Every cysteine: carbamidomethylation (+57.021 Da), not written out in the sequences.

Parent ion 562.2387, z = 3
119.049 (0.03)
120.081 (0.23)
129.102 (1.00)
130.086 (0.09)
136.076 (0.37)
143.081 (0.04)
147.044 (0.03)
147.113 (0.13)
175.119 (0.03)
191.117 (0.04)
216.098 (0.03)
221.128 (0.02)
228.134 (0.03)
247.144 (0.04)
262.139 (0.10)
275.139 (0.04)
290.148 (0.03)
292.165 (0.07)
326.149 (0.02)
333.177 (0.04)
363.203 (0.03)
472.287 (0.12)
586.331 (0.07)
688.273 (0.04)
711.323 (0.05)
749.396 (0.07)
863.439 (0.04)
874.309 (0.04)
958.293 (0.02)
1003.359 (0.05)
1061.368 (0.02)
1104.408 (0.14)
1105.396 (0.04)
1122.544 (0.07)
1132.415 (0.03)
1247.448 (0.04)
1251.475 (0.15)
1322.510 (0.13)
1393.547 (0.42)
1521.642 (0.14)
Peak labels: no ion series assigned
Best match: no confident match
Precursor neutral mass: 1683.694 Da

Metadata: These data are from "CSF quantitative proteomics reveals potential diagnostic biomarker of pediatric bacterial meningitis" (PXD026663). Source organism: Homo sapiens. Sample details: material: cerebrospinal fluid. Enzyme used for proteolysis: trypsin. Recorded on Q Exactive. Where isotope peaks gave a fragment's charge, it was converted to its singly charged m/z.